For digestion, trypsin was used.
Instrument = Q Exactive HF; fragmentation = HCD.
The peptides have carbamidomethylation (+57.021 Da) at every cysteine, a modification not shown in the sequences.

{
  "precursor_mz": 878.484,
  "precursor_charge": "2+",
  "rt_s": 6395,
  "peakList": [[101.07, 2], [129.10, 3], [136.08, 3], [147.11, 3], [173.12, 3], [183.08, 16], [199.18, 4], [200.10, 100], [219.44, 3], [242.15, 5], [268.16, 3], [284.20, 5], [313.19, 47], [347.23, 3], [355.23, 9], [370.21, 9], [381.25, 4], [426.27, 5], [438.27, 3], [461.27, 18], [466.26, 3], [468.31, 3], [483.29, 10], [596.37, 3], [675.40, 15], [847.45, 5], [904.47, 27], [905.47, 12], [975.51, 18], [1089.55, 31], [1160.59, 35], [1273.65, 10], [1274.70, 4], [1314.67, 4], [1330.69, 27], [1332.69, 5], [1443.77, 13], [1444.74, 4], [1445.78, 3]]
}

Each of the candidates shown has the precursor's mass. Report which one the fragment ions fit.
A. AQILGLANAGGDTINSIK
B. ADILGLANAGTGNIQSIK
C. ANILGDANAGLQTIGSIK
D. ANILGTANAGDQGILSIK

Pick A, AQILGLANAGGDTINSIK.

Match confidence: 99%
Assignments: 101.07 = Q immonium | 129.10 = y1-H2O | 147.11 = y1 | 183.08 = b2-NH3 | 200.10 = b2 | 242.15 = int(QI) | 284.20 = int(ILG) | 313.19 = b3 | 347.23 = y3 | 355.23 = int(QIL) | 370.21 = int(LANA) | 426.27 = b4 | 461.27 = y4 | 466.26 = b5-NH3 | 483.29 = b5 | 596.37 = b6 | 675.40 = y6 | 847.45 = y8 | 904.47 = y9 | 975.51 = y10 | 1089.55 = y11 | 1160.59 = y12 | 1273.65 = y13 | 1330.69 = y14 | 1443.77 = y15